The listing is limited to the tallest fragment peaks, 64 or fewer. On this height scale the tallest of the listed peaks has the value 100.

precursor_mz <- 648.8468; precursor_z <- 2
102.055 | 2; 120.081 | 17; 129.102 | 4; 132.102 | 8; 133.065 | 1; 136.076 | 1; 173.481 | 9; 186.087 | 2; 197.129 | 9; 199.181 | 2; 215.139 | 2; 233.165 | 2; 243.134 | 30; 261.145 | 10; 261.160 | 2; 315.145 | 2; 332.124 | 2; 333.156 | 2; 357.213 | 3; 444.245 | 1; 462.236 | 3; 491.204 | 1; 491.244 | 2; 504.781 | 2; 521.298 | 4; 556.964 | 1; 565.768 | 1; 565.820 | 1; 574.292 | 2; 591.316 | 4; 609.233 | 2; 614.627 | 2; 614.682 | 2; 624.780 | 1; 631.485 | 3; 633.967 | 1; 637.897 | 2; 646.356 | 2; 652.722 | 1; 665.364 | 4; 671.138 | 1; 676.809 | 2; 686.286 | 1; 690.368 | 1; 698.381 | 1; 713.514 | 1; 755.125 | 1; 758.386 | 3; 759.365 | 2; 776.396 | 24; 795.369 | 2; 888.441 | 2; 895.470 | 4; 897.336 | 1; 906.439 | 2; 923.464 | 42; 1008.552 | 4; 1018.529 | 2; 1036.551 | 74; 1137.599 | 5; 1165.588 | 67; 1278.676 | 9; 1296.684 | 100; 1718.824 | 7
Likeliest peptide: KLDSFGQFIEL
Est. probability: 0.99
Alternative assignments: -
Modifications: none | Calculated monoisotopic mass: 1295.6762 Da | Intensity explained: 82% | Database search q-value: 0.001 | Source protein: F-box only protein 38 (FBXO38, Q6PIJ6) | Protein positions: 441-451 | Protein's organism: Homo sapiens | Observed mass: 1295.679 Da
Fragment annotation:
102.055 | 2 "immonium E"; 120.081 | 17 "immonium F"; 129.102 | 4 "?"; 132.102 | 8 "y1"; 133.065 | 1 "?"; 136.076 | 1 "?"; 173.481 | 9 "?"; 186.087 | 2 "internal GQ"; 197.129 | 9 "?"; 199.181 | 2 "?"; 215.139 | 2 "?"; 233.165 | 2 "internal FI-CO"; 243.134 | 30 "y2-H2O"; 261.145 | 10 "y2"; 261.160 | 2 "internal FI"; 315.145 | 2 "?"; 332.124 | 2 "?"; 333.156 | 2 "internal FGQ"; 357.213 | 3 "b3"; 444.245 | 1 "b4"; 462.236 | 3 "b8++"; 491.204 | 1 "?"; 491.244 | 2 "?"; 504.781 | 2 "?"; 521.298 | 4 "y4"; 556.964 | 1 "?"; 565.768 | 1 "?"; 565.820 | 1 "?"; 574.292 | 2 "b5-NH3"; 591.316 | 4 "b5"; 609.233 | 2 "?"; 614.627 | 2 "?"; 614.682 | 2 "?"; 624.780 | 1 "?"; 631.485 | 3 "?"; 633.967 | 1 "?"; 637.897 | 2 "?"; 646.356 | 2 "?"; 652.722 | 1 "?"; 665.364 | 4 "?"; 671.138 | 1 "?"; 676.809 | 2 "?"; 686.286 | 1 "?"; 690.368 | 1 "?"; 698.381 | 1 "?"; 713.514 | 1 "?"; 755.125 | 1 "?"; 758.386 | 3 "b7-H2O"; 759.365 | 2 "b7-NH3"; 776.396 | 24 "b7"; 795.369 | 2 "?"; 888.441 | 2 "?"; 895.470 | 4 "a8"; 897.336 | 1 "?"; 906.439 | 2 "b8-NH3"; 923.464 | 42 "b8"; 1008.552 | 4 "a9"; 1018.529 | 2 "b9-H2O"; 1036.551 | 74 "b9"; 1137.599 | 5 "a10"; 1165.588 | 67 "b10"; 1278.676 | 9 "?"; 1296.684 | 100 "p"; 1718.824 | 7 "?"

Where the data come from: Organism(s): Homo sapiens. Recorded for this sample: run type: fraction series; strain: SK-N-MC expressing HLA-A*02:01; material: cells; health: Ewing sarcoma; treatment: untreated; extract: HLA class I peptides (bb7.2 immunoprecipitation); fraction: 9. Which protease was used? None; the peptides were measured undigested. The instrument was Orbitrap Fusion.